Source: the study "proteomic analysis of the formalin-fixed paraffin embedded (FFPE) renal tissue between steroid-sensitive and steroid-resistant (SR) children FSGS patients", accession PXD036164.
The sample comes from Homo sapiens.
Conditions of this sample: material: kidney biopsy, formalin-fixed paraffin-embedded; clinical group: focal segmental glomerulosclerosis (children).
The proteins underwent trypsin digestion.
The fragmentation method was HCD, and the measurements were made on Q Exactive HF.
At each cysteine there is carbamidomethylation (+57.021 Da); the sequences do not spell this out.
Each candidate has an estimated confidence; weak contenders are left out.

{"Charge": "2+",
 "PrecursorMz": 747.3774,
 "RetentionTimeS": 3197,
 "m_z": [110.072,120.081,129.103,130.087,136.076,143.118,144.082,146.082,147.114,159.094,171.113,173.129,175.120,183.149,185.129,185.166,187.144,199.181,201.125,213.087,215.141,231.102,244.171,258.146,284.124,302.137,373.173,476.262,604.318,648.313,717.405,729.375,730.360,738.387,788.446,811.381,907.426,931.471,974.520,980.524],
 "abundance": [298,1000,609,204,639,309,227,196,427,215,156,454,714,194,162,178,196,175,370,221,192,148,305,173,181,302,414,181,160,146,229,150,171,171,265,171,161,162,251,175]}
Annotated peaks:
ion	m/z
y1 +K	147.11
y4 +TVE	476.26
y5 +Q	604.32
y6 +L	717.41
y7 +A	788.45
y8 +W	974.52
b2 +[+27.9949]-TT	231.10
b3 +A	302.14
b4 +A	373.17
y1-H2O	129.10
y1-NH3	130.09
y2-H2O	258.15
b2-H2O	213.09
b3-H2O	284.12
imm W	159.09
Call: [+27.9949]-TTAAM[+15.9949]WALQTVEK
Confidence in the match: fairly high, 90%
Other candidates: n/a
Modified residues: formylation on the N-terminus and oxidation on M5
Calculated monoisotopic mass: 1492.7232 Da
Precursor mass error: +11.4 ppm
Matched intensity: 36%
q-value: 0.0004
From protein: Transmembrane protein 205 (TMEM205, Q6UW68)
Protein positions: 110-122
Protein's organism: Homo sapiens
Measured neutral mass: 1492.740 Da
Stretches of unproven order: T1-T2, T10-E12